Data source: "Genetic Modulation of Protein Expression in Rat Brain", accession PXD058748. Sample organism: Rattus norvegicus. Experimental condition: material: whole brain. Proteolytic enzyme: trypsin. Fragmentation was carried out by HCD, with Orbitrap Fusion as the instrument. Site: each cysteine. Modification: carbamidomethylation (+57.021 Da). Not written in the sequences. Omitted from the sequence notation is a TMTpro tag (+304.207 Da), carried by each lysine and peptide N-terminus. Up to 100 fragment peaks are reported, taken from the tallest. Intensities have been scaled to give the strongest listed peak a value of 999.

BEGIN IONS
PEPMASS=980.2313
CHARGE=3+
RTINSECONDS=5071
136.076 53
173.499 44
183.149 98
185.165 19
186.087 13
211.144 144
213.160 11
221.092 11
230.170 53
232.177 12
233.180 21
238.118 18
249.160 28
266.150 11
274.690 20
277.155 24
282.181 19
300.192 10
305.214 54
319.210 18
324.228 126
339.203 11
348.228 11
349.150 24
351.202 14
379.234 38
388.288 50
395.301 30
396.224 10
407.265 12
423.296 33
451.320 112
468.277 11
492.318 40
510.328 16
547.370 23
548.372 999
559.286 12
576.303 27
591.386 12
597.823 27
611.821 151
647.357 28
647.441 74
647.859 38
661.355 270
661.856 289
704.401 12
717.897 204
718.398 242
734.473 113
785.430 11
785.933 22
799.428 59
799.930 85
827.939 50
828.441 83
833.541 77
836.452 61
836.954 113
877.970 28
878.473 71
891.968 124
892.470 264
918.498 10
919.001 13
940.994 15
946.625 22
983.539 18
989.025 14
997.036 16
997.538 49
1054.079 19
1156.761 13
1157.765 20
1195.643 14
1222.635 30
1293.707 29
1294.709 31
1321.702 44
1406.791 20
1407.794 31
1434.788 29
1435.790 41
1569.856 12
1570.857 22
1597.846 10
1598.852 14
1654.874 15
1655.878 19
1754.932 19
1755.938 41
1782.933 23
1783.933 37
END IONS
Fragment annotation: 136.076 = immonium Y; 183.149 = internal PL-CO; 185.165 = internal VL-CO; 186.087 = internal GQ; 211.144 = internal PL; 213.160 = internal VL; 221.092 = internal YG; 249.160 = internal LY-CO; 274.690 = y2 2+; 277.155 = internal LY; 282.181 = internal LVS-H2O; 300.192 = internal LVS; 305.214 = whole tag; 324.228 = y3 2+; 339.203 = internal QPL; 349.150 = internal YGQ; 396.224 = internal GQPL; 423.296 = internal PLLV; 451.320 = y1; 510.328 = internal PLLVS; 548.372 = y2; 576.303 = b9 2+; 611.821 = b10 2+; 647.441 = y3; 661.355 = b11 2+; 661.856 = b11 2+ isotope; 717.897 = b12 2+; 718.398 = b12 2+ isotope; 734.473 = y4; 799.428 = b13 2+; 799.930 = b13 2+ isotope; 827.939 = b14 2+; 828.441 = b14 2+ isotope; 833.541 = y5; 891.968 = b15 2+; 892.470 = b15 2+ isotope; 946.625 = y6; 997.036 = b17 2+; 1156.761 = y8; 1222.635 = b10; 1293.707 = a11; 1294.709 = a11 isotope; 1321.702 = b11; 1406.791 = a12; 1407.794 = a12 isotope; 1434.788 = b12; 1435.790 = b12 isotope; 1569.856 = a13; 1570.857 = a13 isotope; 1597.846 = b13; 1598.852 = b13 isotope; 1654.874 = b14; 1655.878 = b14 isotope; 1754.932 = a15; 1782.933 = b15; 1783.933 = b15 isotope
Plausible peptides:
1) SRPSSTSSGAVLYGQPLLVSVPK: 99%
Calculated mass: 2937.6785 Da
Error: -2.2 ppm
Share of listed intensity explained: 81%
Residues whose order the peaks leave open: S1-G9, P16-L17